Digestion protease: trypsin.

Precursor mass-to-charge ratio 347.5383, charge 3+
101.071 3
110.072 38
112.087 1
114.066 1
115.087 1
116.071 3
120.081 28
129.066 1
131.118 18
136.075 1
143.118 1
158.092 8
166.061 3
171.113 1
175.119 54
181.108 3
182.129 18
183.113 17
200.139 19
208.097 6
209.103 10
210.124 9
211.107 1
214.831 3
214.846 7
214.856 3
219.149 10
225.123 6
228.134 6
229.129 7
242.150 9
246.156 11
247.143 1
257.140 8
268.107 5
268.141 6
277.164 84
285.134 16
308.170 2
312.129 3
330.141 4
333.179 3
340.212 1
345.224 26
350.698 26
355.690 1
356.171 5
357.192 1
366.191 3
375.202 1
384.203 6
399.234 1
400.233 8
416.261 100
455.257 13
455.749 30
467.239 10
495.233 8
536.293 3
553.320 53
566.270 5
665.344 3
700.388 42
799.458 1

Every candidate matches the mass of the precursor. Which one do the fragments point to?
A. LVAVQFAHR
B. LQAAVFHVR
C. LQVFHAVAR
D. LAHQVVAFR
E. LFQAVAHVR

LQVFHAVAR, choice C. The counts of b and y ions that match are 1 for A, 4 for B, 11 for C, 1 for D and 1 for E.

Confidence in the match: very high, 99%
Labelled peaks: Q immonium = 101.071 | H immonium = 110.072 | R-NH3 immonium = 112.087 | F immonium = 120.081 | AV-CO internal = 143.118 | y1-NH3 = 158.092 | AV internal = 171.113 | y1 = 175.119 | HA-CO internal = 181.108 | QV-CO internal = 200.139 | HA internal = 209.103 | VF-CO internal = 219.149 | b2-NH3 = 225.123 | QV internal = 228.134 | y2-NH3 = 229.129 | b2 = 242.150 | y2 = 246.156 | VF internal = 247.143 | FH-CO internal = 257.140 | y5++ = 277.164 | FH internal = 285.134 | HAV internal = 308.170 | y3 = 345.224 | y6++ = 350.698 | FHA internal = 356.171 | QVF internal = 375.202 | VFH internal = 384.203 | y4-NH3 = 399.234 | y7++ = 400.233 | y4 = 416.261 | y8-NH3++ = 455.749 | y5-NH3 = 536.293 | y5 = 553.320 | y6 = 700.388 | y7 = 799.458